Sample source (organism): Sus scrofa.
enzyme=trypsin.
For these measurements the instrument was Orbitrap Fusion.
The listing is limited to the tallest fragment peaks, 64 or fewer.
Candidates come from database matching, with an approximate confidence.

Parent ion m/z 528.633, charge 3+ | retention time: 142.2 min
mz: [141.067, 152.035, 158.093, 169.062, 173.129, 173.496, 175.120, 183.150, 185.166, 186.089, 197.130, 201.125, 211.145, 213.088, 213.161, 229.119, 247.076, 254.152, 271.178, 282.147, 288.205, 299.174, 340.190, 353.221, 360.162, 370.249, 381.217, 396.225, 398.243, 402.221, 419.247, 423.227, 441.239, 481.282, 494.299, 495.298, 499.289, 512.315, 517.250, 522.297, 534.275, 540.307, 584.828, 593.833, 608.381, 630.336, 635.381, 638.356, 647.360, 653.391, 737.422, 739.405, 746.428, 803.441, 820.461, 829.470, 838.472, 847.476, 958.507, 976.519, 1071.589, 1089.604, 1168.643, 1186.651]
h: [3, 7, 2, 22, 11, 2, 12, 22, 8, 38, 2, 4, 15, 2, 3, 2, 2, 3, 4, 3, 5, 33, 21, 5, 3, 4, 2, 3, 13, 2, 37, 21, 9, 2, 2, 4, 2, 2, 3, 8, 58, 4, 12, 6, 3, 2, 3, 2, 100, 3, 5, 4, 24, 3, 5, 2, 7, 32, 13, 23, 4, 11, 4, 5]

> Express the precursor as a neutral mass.
With 1.00728 as the proton mass, (m/z − 1.00728) × 3 = 1582.877 Da.

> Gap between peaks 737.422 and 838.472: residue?
gap=101.050; residue=threonine (T); residue mass=101.048

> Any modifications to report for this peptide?
Modifications to report: none.

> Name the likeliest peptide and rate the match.
GQLVPLETVLDMLR (high)

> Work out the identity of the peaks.
m/z 158.09: a2
m/z 169.06: b2-NH3
m/z 173.13: internal-TV-CO
m/z 175.12: y1
m/z 183.15: internal-PL-CO
m/z 185.17: internal-LV-CO
m/z 186.09: b2
m/z 197.13: internal-VP
m/z 201.13: internal-TV
m/z 211.15: internal-PL
m/z 213.16: internal-LV
m/z 229.12: internal-LD
m/z 247.08: internal-DM
m/z 271.18: a3
m/z 282.15: b3-NH3
m/z 288.21: y2
m/z 299.17: b3
m/z 340.19: internal-PLE
m/z 360.16: internal-LDM
m/z 370.25: a4
m/z 381.22: b4-NH3
m/z 398.24: b4
m/z 402.22: y3-NH3
m/z 419.25: y3
m/z 441.24: internal-PLET
m/z 495.30: b5
m/z 517.25: y4-NH3
m/z 534.28: y4
m/z 540.31: internal-PLETV
m/z 584.83: y10-H2O²⁺
m/z 593.83: y10²⁺
m/z 608.38: b6
m/z 630.34: y5-NH3
m/z 647.36: y5
m/z 653.39: internal-PLETVL
m/z 737.42: b7
m/z 746.43: y6
m/z 820.46: b8-H2O
m/z 829.47: y7-H2O
m/z 838.47: b8
m/z 847.48: y7
m/z 958.51: y8-H2O
m/z 976.52: y8
m/z 1071.59: y9-H2O
m/z 1089.60: y9
m/z 1168.64: y10-H2O
m/z 1186.65: y10

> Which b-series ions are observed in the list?
b2, b3, b4, b5, b6, b7 and b8.

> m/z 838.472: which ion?
It is b8 at m/z 838.472: the first 8 residues (GQLVPLET), charge 1+.